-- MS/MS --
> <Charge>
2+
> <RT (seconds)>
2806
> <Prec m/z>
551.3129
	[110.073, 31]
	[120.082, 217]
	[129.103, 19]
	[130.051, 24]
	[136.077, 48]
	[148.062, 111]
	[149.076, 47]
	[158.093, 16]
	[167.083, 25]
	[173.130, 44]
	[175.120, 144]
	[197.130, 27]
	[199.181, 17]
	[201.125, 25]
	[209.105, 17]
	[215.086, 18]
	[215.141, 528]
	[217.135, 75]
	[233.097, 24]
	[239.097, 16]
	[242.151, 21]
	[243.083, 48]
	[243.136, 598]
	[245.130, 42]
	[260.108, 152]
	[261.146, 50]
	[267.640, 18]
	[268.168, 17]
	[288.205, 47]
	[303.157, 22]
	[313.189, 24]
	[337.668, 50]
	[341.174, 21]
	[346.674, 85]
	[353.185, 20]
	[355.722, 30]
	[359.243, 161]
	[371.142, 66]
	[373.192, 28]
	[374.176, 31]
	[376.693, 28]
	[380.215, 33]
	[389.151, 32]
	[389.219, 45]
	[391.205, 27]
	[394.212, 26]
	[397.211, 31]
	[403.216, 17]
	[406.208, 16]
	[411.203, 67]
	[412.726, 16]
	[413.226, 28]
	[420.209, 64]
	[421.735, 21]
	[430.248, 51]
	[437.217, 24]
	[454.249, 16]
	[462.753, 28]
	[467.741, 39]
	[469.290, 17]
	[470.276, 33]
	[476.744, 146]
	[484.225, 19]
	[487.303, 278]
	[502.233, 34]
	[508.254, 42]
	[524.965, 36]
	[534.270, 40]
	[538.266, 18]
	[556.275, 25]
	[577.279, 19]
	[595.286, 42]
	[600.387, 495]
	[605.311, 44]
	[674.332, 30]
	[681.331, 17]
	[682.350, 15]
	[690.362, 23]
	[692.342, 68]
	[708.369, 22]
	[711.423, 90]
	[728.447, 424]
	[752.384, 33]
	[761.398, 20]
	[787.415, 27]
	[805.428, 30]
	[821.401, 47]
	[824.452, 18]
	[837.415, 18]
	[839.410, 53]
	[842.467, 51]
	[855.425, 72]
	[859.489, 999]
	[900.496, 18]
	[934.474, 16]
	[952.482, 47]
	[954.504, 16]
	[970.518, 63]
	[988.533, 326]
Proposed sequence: IEMQLQAIR, 99%
Chemical formula: C47H84N14O14S
Theoretical neutral mass: 1100.6012 Da
Precursor error: +9.1 ppm
Explained intensity: 64%
Protein match: Cilia- and flagella-associated protein 36 (CFAP36, Q96G28)
Location: 118-126
Organism: Homo sapiens
Observed mass: 1100.611 Da
Fragment ions: 158.09 (y1-NH3) | 175.12 (y1) | 215.14 (a2) | 242.15 (internal QL) | 243.14 (b2) | 260.11 (internal MQ) | 288.21 (y2) | 313.19 (internal LQA) | 359.24 (y3) | 371.14 (internal EMQ-H2O) | 373.19 (internal MQL) | 374.18 (b3) | 389.15 (internal EMQ) | 421.74 (y7-NH3^2+) | 430.25 (y7^2+) | 469.29 (y4-H2O) | 470.28 (y4-NH3) | 484.23 (b4-H2O) | 487.30 (y4) | 502.23 (b4) | 600.39 (y5) | 711.42 (y6-NH3) | 728.45 (y6) | 842.47 (y7-NH3) | 859.49 (y7) | 970.52 (y8-H2O) | 988.53 (y8)

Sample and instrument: The sample comes from Homo sapiens. Fragmentation method: HCD.